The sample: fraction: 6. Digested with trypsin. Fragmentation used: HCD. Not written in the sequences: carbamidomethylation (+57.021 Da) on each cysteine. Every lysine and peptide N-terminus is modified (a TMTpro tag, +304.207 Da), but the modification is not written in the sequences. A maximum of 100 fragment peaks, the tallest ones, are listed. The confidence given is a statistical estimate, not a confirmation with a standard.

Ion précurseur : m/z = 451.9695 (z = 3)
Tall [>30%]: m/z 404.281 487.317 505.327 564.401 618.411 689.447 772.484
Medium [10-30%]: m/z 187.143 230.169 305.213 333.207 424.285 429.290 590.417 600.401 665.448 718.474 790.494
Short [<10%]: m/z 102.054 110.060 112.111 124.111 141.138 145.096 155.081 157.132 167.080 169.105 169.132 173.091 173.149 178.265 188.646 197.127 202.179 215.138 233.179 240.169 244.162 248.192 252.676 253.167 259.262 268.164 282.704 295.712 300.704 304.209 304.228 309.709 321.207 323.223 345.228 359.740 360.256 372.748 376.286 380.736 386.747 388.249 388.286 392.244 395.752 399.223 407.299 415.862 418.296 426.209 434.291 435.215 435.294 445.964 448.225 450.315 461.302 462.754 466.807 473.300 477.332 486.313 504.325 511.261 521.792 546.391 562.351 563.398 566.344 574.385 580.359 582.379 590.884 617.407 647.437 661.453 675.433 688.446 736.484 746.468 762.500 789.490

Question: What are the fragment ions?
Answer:
564.401 y2 +LK
282.704 y2++
665.448 y3 +T
736.484 y4 +A
404.281 b1 +V
505.327 b2 +T
618.411 b3 +L
689.447 b4 +A
790.494 b5 +T
434.291 y1-NH3
546.391 y2-H2O
647.437 y3-H2O
718.474 y4-H2O
359.740 y4-H2O++
466.807 y6-H2O++
487.317 b2-H2O
600.401 b3-H2O
772.484 b5-H2O
376.286 a1
477.332 a2
590.417 a3
661.453 a4
762.500 a5
445.964 precursor-H2O+++
145.096 int(AT-CO)
155.081 int(AT-H2O)
173.091 int(AT)
187.143 int(TL-CO)
197.127 int(TL-H2O)
215.138 int(TL)
305.213 cleaved tag

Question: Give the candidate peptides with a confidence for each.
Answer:
1. VTLATLK, probability 0.90

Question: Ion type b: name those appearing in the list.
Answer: b1, b2, b3, b4 and b5.

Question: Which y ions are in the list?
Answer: y2, y3 and y4.

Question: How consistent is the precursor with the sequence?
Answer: Calculation gives m/z 451.9702, hence an error of -1.6 ppm.